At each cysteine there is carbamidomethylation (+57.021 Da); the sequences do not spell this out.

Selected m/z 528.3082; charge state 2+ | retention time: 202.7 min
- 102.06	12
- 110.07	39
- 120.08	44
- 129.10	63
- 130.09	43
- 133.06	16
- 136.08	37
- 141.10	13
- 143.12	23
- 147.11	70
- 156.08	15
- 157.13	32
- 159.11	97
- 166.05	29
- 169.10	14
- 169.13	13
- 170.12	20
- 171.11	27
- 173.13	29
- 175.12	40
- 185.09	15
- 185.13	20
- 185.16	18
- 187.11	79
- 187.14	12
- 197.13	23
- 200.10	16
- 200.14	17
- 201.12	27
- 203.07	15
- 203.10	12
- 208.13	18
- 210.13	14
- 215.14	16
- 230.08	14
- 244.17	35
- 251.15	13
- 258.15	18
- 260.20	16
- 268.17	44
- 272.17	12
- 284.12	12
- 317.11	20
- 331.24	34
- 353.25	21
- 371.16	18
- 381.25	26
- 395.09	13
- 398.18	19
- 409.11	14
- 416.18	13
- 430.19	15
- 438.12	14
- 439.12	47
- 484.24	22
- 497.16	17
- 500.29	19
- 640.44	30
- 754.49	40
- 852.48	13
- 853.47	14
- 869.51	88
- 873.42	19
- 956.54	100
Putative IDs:
* VSDNLPVAIK	0.99
PTMs: none
Precursor error: -0.4 ppm
Intensity explained: 47%
Bonds covered: 7 of 9
Taxon: Homo sapiens
Neutral mass: 1054.602 Da
Residues whose order the peaks leave open: L5-V7
Labelled peaks: 956.54 y9 | 159.11 a2 | 869.51 y8 | 187.11 b2 | 147.11 y1 | 129.10 y1-18 | 268.17 internal PVA | 130.09 y1-17 | 754.49 y7 | 331.24 y3 | 640.44 y6 | 381.25 internal LPVA | 317.11 internal SDN | 260.20 y2 | 430.19 internal SDNL | 169.10 b2-18 | 853.47 y8-17 M+1 | 852.48 y8-17 | 416.18 b4 | 284.12 b3-18

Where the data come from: The sample derives from Homo sapiens. Experimental condition: extract: multidrug inhibitor bead kinase enrichment; method: 2 m monolithic silica-C18 column, Q Exactive. Digestion: trypsin. Peptide fragmentation: HCD.